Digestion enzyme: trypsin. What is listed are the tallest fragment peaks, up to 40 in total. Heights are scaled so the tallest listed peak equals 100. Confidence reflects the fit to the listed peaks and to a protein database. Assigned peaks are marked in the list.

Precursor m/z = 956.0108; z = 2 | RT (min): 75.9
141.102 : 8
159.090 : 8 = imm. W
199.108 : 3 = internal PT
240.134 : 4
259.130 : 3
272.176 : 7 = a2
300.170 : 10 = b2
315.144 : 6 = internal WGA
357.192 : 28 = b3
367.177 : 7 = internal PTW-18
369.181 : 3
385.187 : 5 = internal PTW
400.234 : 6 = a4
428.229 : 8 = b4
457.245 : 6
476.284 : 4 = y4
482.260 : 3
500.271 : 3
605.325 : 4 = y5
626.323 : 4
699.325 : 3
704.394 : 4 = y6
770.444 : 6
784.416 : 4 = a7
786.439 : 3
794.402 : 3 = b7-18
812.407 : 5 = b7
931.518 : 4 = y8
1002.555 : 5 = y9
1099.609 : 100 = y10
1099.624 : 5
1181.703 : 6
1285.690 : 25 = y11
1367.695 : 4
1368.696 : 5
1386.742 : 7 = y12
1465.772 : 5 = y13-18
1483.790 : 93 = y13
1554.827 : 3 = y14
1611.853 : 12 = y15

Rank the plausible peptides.
IWGAPTWPANLVETISR, 0.99

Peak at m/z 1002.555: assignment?
What appears at m/z 1002.555 is y9, namely the last 9 residues (ANLVETISR), charge 1+.

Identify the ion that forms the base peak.
m/z 1099.609 = y10; the last 10 residues (PANLVETISR), charge 1+.

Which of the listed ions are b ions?
b2, b3, b4 and b7.